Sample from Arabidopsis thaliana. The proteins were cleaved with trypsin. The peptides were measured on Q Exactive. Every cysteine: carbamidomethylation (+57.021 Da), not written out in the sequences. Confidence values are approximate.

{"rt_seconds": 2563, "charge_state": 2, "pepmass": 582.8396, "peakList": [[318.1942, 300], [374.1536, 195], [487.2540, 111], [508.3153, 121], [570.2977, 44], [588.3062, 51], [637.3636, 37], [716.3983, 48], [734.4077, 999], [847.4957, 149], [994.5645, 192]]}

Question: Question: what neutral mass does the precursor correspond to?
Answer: That works out to 1163.665 Da: (m/z − 1.00728) × 2.

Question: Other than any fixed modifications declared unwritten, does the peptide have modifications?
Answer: The answer is no.

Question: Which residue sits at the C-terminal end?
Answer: Residue: lysine (K).

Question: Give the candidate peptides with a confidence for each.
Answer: GIFIPEFLTK
Certainty: 0.99

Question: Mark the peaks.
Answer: y6 = 734.41, y8 = 994.56, y7 = 847.50, y4 = 508.32, FIPE internal = 487.25, PEFLT internal = 588.31, y6-H2O = 716.40, y5 = 637.36

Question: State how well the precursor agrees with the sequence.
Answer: The error is +4.8 ppm, given a calculated m/z of 582.8368.

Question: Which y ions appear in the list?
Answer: y4, y5, y6, y7 and y8.

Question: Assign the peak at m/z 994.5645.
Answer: Ion y8 is the peak at m/z 994.5645: the last 8 residues (FIPEFLTK), charge 1+.